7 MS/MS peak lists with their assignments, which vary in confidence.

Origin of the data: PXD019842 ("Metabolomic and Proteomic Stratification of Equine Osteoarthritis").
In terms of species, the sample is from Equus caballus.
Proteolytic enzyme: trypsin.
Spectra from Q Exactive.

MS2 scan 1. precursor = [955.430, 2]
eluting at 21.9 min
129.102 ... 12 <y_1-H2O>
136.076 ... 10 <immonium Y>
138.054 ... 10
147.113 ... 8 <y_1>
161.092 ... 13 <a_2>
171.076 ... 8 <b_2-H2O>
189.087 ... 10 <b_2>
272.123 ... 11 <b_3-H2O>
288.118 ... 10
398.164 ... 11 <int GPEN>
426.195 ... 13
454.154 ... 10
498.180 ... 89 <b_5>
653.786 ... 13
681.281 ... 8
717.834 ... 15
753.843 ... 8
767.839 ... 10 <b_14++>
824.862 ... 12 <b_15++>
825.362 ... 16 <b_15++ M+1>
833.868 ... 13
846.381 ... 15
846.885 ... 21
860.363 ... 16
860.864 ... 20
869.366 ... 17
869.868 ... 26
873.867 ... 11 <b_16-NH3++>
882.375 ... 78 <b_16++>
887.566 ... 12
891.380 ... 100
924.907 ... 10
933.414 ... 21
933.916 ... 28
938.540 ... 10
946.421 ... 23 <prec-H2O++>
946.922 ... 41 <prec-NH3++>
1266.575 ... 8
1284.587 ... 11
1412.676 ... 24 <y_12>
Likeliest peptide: TSTADYSTFRVGPENDK with a sodium ion in place of a proton (+21.982 Da); the site is not settled
Match confidence: 40%
Alternative assignments: none in contention

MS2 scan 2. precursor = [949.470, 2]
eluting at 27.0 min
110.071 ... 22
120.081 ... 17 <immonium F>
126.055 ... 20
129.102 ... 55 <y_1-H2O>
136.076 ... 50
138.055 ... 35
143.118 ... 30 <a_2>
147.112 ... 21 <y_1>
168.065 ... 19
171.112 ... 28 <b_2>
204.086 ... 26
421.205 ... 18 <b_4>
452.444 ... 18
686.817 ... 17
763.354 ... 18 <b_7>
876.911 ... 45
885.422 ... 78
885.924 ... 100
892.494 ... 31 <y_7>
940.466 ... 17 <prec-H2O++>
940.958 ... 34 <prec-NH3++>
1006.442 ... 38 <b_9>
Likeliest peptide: GLIDEVNQDFTNRINK + a sodium ion in place of a proton (+21.982 Da) (site open)
Match confidence: 40%
Alternative assignments: none in contention

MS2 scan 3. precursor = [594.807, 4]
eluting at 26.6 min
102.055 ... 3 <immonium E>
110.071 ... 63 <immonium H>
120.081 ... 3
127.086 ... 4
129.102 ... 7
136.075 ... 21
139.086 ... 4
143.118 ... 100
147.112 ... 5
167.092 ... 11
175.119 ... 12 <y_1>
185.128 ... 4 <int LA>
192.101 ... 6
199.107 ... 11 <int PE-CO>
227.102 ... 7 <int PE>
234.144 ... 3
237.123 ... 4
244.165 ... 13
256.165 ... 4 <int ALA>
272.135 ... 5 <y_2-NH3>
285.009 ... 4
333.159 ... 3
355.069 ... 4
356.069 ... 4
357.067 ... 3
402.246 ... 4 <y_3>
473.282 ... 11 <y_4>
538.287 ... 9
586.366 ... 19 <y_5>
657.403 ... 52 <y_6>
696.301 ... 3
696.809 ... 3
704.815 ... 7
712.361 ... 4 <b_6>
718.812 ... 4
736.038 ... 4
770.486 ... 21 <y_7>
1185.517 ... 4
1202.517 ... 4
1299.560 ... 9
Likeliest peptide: LPESERLPC[Carbamidomethyl]SENH[Carbamidomethyl]LALALNR
Match confidence: 20%
Alternative assignments: [Carbamidomethyl]-LPESERLPC[Carbamidomethyl]SENHLALALNR (15%); LPESERLPC[Carbamidomethyl]SE[Carbamidomethyl]NHLALALNR (5%)
These differ only in where the modification sits.

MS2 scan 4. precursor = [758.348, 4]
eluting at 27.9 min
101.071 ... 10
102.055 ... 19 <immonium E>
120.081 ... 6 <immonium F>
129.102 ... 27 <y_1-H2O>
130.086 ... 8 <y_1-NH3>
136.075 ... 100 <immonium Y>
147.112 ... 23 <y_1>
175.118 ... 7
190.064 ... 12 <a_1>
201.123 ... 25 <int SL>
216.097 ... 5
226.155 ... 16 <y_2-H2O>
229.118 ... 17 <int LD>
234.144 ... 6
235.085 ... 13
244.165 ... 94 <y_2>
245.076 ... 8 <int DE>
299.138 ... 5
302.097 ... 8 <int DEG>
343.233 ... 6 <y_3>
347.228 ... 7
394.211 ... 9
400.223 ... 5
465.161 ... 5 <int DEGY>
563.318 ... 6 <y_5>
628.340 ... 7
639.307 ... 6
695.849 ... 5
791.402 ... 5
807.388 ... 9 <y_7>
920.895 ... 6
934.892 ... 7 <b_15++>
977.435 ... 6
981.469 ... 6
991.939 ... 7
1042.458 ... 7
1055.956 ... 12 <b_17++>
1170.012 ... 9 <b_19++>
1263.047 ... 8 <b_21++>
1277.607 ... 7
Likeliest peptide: [Carbamidomethyl]-C[Carbamidomethyl]C[Carbamidomethyl]TDSLAERRPC[Carbamidomethyl]FSALELDEGYVPK
Match confidence: 25%
Alternative assignments: C[Carbamidomethyl]C[Carbamidomethyl]TDSLAE[Carbamidomethyl]RRPC[Carbamidomethyl]FSALELDEGYVPK (5%)
These differ only in where the modification sits.

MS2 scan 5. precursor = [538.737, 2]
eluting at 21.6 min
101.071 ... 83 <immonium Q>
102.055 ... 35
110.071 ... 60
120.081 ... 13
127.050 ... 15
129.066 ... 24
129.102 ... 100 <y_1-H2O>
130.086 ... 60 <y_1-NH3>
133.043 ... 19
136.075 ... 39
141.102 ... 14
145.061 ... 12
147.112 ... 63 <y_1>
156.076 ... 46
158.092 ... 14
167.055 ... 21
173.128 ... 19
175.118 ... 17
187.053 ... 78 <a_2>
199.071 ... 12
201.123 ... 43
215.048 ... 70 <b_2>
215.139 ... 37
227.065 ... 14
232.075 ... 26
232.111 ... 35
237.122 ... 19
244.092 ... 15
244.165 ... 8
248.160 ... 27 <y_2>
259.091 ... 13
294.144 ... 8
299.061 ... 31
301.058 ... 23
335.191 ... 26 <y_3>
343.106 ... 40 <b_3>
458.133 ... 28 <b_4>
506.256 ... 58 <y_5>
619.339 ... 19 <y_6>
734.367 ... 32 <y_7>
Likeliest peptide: C[Pyro-carbamidomethyl]AQDLGNSTK
Match confidence: 75%
Alternative assignments: none in contention

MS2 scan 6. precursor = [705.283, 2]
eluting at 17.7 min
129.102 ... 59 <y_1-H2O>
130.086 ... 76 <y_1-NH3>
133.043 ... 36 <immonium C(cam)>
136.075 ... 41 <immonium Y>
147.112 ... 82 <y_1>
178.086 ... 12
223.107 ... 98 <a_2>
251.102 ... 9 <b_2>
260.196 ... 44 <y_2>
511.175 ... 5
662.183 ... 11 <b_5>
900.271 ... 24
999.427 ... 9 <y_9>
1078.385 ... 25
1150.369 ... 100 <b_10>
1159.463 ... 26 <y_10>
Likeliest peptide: SYC[Carbamidomethyl]NDQSTGDIK with a sodium ion in place of a proton (+21.982 Da) (unlocalised)
Match confidence: 40%
Alternative assignments: none in contention

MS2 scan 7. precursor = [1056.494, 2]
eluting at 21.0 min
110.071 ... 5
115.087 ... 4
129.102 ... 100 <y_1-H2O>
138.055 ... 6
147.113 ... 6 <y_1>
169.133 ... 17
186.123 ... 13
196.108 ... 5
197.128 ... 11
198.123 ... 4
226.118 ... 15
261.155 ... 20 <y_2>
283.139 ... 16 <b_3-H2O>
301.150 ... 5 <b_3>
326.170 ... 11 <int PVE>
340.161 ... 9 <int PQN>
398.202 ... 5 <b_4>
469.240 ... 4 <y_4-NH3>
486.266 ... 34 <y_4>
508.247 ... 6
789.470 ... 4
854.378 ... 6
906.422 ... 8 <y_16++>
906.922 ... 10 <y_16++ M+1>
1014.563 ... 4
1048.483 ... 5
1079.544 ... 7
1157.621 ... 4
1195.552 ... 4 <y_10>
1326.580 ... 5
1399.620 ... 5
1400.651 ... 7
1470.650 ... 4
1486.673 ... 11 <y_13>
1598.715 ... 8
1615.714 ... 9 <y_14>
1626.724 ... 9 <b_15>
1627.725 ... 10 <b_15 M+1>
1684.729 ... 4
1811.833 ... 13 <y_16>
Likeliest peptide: DGKPVESGFTTEEVQPQNK and a sodium ion in place of a proton (+21.982 Da), position not fixed by the fragments
Match confidence: 90%
Alternative assignments: none in contention